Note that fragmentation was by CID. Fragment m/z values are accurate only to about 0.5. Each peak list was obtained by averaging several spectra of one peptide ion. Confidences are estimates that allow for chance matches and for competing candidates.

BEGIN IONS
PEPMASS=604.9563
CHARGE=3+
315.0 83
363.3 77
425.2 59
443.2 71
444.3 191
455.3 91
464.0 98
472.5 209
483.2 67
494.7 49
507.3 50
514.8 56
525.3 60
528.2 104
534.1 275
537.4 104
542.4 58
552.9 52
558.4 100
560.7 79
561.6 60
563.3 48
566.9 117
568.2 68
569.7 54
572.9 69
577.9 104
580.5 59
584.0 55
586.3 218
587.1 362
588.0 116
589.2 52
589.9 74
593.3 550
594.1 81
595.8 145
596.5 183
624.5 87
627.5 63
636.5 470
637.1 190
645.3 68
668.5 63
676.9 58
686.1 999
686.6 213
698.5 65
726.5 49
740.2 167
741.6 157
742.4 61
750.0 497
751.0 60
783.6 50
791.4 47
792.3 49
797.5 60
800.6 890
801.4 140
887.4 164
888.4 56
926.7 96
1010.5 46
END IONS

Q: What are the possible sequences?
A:
- GGVTQVRVEFM(ox)DDTSR (0.99)

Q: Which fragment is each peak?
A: 315.0 = b4; 363.3 = y3; 425.2 = b5-H2O; 443.2 = b5; 444.3 = y7++; 464.0 = b9++; 525.3 = b6-NH3; 534.1 = y13+++; 537.4 = b10++; 542.4 = b6; 558.4 = y9++; 586.3 = y15+++; 593.3 = y5; 636.5 = y10++; 668.5 = b12++; 686.1 = y11++; 698.5 = b7; 740.2 = y6; 750.0 = y12++; 797.5 = b8; 800.6 = y13++; 887.4 = y7; 888.4 = y7 isotope; 926.7 = b9

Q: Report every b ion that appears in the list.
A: b4, b5, b6, b7, b8, b9, b10 and b12.

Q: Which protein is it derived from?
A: Small ribosomal subunit protein eS28A (rps2801, P0CT79), residues 24 to 39 (other genes whose proteins hold it: 1).

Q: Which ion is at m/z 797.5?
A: That's b8 at m/z 797.5, in other words the first 8 residues (GGVTQVRV), charge 1+.

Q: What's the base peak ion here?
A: At m/z 686.1 the ion is y11++, which denotes the last 11 residues (VRVEFMDDTSR), charge 2+.